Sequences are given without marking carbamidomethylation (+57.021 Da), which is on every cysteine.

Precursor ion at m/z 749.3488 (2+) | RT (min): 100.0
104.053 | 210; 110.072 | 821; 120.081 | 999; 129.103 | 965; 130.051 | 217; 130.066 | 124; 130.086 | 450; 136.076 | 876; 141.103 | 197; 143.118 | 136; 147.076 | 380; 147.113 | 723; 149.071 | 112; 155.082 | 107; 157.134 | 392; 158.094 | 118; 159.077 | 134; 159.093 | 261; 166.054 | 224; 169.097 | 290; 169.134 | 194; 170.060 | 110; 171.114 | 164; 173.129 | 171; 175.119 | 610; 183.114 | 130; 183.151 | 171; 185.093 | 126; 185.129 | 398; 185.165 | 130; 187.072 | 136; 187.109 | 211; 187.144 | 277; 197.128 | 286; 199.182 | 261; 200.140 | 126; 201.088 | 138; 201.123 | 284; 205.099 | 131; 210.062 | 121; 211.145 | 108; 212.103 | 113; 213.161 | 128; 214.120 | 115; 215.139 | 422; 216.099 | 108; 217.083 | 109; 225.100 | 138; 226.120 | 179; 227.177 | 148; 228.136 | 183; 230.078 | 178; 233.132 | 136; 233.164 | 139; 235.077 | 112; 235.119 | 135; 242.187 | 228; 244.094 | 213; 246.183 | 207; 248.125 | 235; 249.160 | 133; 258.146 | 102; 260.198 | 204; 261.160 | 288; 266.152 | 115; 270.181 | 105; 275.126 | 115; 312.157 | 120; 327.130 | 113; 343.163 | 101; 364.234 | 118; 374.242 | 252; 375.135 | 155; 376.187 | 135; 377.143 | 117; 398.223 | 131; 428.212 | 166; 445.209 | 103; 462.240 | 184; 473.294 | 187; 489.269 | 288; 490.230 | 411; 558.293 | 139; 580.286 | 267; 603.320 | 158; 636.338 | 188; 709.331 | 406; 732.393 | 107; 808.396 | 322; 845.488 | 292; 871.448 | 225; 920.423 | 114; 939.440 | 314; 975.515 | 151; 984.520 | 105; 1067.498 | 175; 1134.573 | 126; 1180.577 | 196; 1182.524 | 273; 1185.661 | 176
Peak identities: 136.08: Y immonium | 175.12: y1 | 709.33: y6 | 185.13: b2 | 157.13: a2 | 808.40: y7 | 939.44: y8 | 1182.52: y10 | 580.29: y5 | 104.05: M immonium | 1067.50: y9 | 158.09: y1-17
Top hit: ALMDQMVEANYGR, probability 99%
PTMs: none | Formula: C62H100N18O21S2 | Monoisotopic mass: 1496.6752 Da | Error: +5.2 ppm | Protein match: Major facilitator superfamily (MFS) profile domain-containing protein (CELE_T08B1.1, A0A0K3AVV4) | Position in protein: 538-550 | Order not shown by the fragments: A1-L2, A9-G12

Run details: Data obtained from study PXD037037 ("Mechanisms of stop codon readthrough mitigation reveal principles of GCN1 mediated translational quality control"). The study covers Caenorhabditis elegans and Homo sapiens. The digestion used trypsin. Acquired on Q Exactive HF with HCD.